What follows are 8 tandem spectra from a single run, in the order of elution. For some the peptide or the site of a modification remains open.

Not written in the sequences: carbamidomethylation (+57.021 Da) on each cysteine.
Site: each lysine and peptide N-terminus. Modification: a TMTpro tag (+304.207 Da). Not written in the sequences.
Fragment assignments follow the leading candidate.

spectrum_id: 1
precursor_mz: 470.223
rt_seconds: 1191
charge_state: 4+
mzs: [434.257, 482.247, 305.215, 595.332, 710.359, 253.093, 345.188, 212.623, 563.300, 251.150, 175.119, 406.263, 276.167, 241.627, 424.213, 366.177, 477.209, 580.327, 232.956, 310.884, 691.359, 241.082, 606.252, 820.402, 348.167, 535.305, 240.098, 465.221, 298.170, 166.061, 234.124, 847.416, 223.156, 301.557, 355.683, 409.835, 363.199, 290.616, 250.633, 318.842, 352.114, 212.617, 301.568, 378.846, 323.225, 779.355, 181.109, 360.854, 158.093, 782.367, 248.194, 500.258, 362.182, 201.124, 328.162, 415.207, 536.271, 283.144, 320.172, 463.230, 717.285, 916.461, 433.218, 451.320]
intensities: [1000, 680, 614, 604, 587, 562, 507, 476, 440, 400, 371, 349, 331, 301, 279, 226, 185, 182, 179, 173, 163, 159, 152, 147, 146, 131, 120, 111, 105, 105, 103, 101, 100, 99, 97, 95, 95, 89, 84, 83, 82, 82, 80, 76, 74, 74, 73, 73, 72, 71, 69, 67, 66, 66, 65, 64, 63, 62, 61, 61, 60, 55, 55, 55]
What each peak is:
175.119 y1
276.167 y2
290.616 y4^2
434.257 b1
563.300 b2
691.359 b3
820.402 b4
158.093 y1-NH3
345.188 y3-H3PO4
482.247 y4-H3PO4
241.627 y4-H3PO4^2
595.332 y5-H3PO4
298.170 y5-H3PO4^2
710.359 y6-H3PO4
355.683 y6-H3PO4^2
847.416 y7-H3PO4
424.213 y7-H3PO4^2
916.461 b5-NH3
406.263 a1
535.305 a2
223.156 int(LH-CO)
251.150 int(LH)
253.093 int(HD)
366.177 int(LHD)
305.215 tag ion
Match: EEQELHDIHS[+79.9663]TR 0.95
Elemental formula: C69[13C]7H122N21[15N]2O30P | Organism: Mus musculus | Order taken from the database: L5-I8, H9-S10

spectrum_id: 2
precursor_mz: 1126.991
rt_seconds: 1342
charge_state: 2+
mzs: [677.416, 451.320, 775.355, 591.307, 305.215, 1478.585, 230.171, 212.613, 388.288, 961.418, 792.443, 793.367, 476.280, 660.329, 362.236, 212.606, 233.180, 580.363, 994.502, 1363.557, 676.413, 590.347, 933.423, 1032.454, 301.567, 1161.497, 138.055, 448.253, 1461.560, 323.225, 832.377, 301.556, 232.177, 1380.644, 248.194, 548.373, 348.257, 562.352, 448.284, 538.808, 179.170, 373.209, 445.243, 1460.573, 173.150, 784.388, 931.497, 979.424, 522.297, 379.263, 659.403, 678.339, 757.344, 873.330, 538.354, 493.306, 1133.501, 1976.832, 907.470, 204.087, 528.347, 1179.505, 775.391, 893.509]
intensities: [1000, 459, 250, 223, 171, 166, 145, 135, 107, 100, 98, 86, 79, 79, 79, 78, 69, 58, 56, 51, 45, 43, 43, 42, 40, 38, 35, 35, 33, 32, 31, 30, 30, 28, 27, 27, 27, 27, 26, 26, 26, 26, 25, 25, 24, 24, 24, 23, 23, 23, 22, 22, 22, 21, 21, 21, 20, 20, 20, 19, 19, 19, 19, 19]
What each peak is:
451.320 y1
580.363 y2
677.416 y3
792.443 y4
907.470 y5
994.502 y6
1380.644 y10
362.236 b1
476.280 b2
591.307 b3
873.330 b5
562.352 y2-H2O
659.403 y3-H2O
660.329 b4-H3PO4
775.355 b5-H3PO4
832.377 b6-H3PO4
961.418 b7-H3PO4
1032.454 b8-H3PO4
1161.497 b9-H3PO4
1363.557 b11-H3PO4
1478.585 b12-H3PO4
448.284 a2
305.215 tag ion
Match: GNDS[+79.9663]DGEAESDDPEK 0.99
Elemental formula: C75[13C]14H140N19[15N]4O42P | Organism: Mus musculus | Order taken from the database: S4-D5, G6-E9

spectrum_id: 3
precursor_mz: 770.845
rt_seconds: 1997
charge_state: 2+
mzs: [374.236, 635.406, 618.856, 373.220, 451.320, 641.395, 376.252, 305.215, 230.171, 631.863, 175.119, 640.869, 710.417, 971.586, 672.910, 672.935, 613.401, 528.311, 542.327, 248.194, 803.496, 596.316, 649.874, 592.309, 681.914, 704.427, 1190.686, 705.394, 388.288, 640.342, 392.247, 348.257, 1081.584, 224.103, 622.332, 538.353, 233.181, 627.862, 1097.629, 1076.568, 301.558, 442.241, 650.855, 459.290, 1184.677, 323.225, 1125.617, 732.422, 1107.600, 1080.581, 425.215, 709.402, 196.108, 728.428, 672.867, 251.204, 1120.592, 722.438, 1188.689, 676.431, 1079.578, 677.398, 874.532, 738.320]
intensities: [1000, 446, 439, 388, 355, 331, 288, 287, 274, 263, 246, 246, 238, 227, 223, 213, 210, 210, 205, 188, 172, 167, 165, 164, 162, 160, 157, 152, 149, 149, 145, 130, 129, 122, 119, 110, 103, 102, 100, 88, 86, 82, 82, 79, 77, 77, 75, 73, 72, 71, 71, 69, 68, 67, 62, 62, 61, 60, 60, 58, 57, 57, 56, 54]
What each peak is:
175.119 y1
373.220 y3
738.320 y6
376.252 b1
442.241 y4-H3PO4
640.342 y6-H3PO4
459.290 b2-CH4SO
592.309 b3-H3PO4
705.394 b4-H3PO4
348.257 a1
305.215 tag ion
Match: AM[+15.9949]S[+79.9663]IPTS[+79.9663]PTR 0.98
Elemental formula: C52[13C]7H104N14[15N]2O25P2S | Order taken from the database: M2-I4, P5-S7, P8-T9

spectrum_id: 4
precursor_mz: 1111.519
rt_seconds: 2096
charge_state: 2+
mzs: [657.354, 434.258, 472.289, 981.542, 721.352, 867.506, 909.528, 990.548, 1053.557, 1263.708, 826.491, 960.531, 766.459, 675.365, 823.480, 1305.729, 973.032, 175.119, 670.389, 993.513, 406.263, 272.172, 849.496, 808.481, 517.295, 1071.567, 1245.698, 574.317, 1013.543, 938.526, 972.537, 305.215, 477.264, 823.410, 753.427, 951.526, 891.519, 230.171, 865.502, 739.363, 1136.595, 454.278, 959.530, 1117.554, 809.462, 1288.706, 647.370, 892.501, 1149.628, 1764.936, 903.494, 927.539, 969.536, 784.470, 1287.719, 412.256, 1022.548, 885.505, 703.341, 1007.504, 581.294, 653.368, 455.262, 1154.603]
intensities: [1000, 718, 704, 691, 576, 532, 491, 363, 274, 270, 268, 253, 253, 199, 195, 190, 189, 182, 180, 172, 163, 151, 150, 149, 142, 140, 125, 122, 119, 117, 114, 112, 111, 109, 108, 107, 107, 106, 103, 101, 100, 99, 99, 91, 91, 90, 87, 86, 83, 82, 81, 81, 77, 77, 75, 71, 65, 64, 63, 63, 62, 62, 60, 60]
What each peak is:
175.119 y1
472.289 y4
826.491 y7
1007.504 y8
434.258 b1
581.294 b2
454.278 y4-H2O
455.262 y4-NH3
808.481 y7-H2O
809.462 y7-NH3
909.528 y8-H3PO4
1305.729 y12-H3PO4
653.368 y12-H3PO4^2
517.295 b2-CH4SO
574.317 b3-CH4SO
721.352 b4-H3PO4
1117.554 b8-H3PO4
406.263 a1
305.215 tag ion
Match: EM[+15.9949]GT[+79.9663]PLADT[+79.9663]PTRPVTR 0.90
Elemental formula: C81[13C]7H151N23[15N]2O35P2S | Organism: Mus musculus | Order taken from the database: G3-D8, P10-R12, P13-T15

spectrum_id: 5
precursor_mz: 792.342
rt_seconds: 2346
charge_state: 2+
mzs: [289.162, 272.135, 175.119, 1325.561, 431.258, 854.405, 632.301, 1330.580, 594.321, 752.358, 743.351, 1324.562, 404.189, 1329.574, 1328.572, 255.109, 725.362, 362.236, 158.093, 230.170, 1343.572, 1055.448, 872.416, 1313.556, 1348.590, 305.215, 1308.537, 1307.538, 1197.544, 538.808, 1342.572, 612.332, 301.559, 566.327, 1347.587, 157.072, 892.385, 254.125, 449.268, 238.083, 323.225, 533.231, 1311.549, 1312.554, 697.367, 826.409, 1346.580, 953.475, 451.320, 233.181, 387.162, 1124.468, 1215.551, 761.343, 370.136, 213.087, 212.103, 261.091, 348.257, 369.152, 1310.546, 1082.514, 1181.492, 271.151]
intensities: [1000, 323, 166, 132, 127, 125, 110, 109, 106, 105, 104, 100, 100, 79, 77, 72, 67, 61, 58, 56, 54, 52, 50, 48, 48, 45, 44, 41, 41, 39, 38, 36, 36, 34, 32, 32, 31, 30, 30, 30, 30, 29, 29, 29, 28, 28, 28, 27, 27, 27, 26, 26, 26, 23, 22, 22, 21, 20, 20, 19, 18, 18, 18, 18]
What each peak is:
175.119 y1
289.162 y2
404.189 y3
533.231 y4
632.301 y5
761.343 y6
892.385 y7
1055.448 y8
362.236 b1
158.093 y1-NH3
271.151 y2-H2O
272.135 y2-NH3
387.162 y3-NH3
1124.468 y9-H3PO4
431.258 b2-H3PO4
594.321 b3-H3PO4
725.362 b4-H3PO4
854.405 b5-H3PO4
953.475 b6-H3PO4
1082.514 b7-H3PO4
1197.544 b8-H3PO4
743.351 p-H3PO4^2
261.091 int(ME)
305.215 tag ion
Match: GS[+79.9663]YMEVEDNR 0.99
Elemental formula: C56[13C]7H100N15[15N]2O26PS | Organism: Mus musculus | Order taken from the database: none

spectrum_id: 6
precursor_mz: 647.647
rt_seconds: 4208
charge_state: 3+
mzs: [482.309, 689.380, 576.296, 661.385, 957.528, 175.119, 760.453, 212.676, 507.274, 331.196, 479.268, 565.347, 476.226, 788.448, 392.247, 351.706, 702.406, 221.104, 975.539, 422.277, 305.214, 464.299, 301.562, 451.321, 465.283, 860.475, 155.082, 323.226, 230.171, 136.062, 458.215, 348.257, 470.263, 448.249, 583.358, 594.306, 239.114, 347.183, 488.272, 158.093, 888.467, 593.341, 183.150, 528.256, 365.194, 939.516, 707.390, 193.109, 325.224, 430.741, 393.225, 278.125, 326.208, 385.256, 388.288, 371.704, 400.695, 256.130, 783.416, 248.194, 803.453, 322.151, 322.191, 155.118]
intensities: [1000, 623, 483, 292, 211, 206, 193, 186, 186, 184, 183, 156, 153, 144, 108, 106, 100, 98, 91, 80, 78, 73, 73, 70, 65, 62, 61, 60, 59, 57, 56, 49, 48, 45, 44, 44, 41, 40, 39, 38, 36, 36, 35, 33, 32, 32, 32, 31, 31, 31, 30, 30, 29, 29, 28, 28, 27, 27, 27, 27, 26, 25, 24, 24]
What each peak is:
175.119 y1
385.256 y3
482.309 y4
400.695 y6^2
528.256 y9^2
392.247 b1
507.274 b2
158.093 y1-NH3
464.299 y4-H2O
465.283 y4-NH3
565.347 y5-H3PO4
702.406 y6-H3PO4
351.706 y6-H3PO4^2
803.453 y7-H3PO4
860.475 y8-H3PO4
430.741 y8-H3PO4^2
957.528 y9-H3PO4
479.268 y9-H3PO4^2
576.296 b3-H3PO4
689.380 b4-H3PO4
788.448 b5-H3PO4
155.082 int(PG)
221.104 int(TH-H2O)
239.114 int(TH)
256.130 int(PGT)
305.214 tag ion
Match: SDS[+79.9663]LVPGTHT[+79.9663]PPIR 0.98
Elemental formula: C72[13C]7H132N20[15N]2O30P2 | Organism: Mus musculus | Order taken from the database: S3-V5, P6-T8, H9-T10, P12-I13

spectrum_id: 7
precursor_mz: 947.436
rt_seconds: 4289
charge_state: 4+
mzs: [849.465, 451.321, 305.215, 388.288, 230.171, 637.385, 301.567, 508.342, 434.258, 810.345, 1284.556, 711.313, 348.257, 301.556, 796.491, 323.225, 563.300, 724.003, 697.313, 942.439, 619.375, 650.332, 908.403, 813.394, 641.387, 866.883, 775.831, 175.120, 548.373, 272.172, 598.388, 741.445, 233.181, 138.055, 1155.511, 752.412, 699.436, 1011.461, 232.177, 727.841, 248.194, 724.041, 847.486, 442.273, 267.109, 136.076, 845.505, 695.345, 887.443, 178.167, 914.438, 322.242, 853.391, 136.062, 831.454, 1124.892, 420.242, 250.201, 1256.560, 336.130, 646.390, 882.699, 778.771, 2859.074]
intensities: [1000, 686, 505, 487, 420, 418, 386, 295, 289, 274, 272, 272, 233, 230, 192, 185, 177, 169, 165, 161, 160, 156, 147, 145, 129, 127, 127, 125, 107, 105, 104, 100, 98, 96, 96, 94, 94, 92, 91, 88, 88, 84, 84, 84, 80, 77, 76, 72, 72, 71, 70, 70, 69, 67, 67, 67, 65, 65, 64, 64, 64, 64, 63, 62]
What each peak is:
451.321 y1
508.342 y2
637.385 y3
752.412 y4
849.465 y5
641.387 y6^2
741.445 y8^2
434.258 b1
563.300 b2
650.332 b3
813.394 b4
942.439 b5
619.375 y3-H2O
831.454 y5-H2O
1011.461 b6-H2O
1155.511 b8-H3PO4
1284.556 b9-H3PO4
711.313 b10-H3PO4^2
775.831 b11-H3PO4^2
914.438 a5
267.109 int(EH)
136.076 imm(Y)
305.215 tag ion
Match: EESYESS[+79.9663]GEHESLT[+79.9663]M[+15.9949]ESLKPDEGK 0.25; else EESYESS[+79.9663]GEHES[+79.9663]LTM[+15.9949]ESLKPDEGK 0.25; else EESYES[+79.9663]SGEHESLT[+79.9663]M[+15.9949]ESLKPDEGK 0.20; else EESYES[+79.9663]SGEHES[+79.9663]LTM[+15.9949]ESLKPDEGK 0.20
Too few site-determining ions to place the modification firmly.
Organism: Mus musculus

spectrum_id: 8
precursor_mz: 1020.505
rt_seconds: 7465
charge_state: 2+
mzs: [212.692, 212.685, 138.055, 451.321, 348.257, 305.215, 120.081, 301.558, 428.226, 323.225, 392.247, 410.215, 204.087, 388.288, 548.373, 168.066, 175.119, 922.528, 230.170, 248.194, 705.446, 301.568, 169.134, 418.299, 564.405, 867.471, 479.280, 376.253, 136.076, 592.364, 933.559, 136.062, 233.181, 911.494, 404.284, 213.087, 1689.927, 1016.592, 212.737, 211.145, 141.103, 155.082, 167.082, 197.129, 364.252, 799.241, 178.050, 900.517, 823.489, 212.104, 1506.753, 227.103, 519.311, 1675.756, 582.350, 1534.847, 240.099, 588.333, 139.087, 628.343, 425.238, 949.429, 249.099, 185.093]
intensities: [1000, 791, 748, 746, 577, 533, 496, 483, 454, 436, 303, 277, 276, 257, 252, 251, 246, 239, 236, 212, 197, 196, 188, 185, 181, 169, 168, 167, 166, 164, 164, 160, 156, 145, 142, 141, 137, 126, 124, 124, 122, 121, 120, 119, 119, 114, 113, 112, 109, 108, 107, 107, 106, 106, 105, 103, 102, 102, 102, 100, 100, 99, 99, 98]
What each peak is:
175.119 y1
392.247 b1
479.280 b2
592.364 b3
705.446 b4
933.559 b6
428.226 y4-H3PO4
628.343 y6-H3PO4
1016.592 b7-H3PO4
364.252 a1
305.215 tag ion
Match: SSLLLDT[+79.9663]VTSIPS[+79.9663]SR 0.40; else SSLLLDT[+79.9663]VTSIPSS[+79.9663]R 0.35; else SSLLLDTVT[+79.9663]SIPS[+79.9663]SR 0.05; else SSLLLDTVT[+79.9663]SIPSS[+79.9663]R 0.05
Too few site-determining ions to place the modification firmly.
Organism: Mus musculus

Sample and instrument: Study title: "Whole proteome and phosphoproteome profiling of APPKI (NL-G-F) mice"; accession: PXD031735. The sample comes from Mus musculus. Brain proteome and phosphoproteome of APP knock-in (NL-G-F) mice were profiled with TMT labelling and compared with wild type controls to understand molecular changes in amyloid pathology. Sample conditions: material: brain. Enzyme used for proteolysis: trypsin. MS instrument: Q Exactive HF | fragmentation: HCD.